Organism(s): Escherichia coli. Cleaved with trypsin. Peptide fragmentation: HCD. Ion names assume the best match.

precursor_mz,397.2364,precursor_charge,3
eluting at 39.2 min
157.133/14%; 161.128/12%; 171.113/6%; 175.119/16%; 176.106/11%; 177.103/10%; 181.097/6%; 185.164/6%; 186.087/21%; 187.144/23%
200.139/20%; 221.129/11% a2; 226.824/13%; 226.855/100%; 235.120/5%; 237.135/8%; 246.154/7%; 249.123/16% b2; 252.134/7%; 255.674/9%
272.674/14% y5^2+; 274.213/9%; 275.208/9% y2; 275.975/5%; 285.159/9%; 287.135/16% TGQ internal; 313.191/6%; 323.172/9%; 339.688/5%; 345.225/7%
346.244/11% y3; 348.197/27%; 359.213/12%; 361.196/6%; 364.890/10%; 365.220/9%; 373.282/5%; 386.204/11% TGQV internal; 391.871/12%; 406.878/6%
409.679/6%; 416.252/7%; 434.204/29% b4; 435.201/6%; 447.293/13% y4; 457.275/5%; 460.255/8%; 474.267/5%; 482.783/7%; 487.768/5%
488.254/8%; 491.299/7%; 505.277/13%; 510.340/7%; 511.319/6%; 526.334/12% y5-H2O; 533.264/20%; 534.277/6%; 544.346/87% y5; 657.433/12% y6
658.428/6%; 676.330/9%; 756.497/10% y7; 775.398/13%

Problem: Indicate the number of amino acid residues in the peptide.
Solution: Its length is 11 residues.

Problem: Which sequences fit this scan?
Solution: FTGQVLPTAKK - 99%

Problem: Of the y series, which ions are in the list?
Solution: y2, y3, y4, y5, y6 and y7.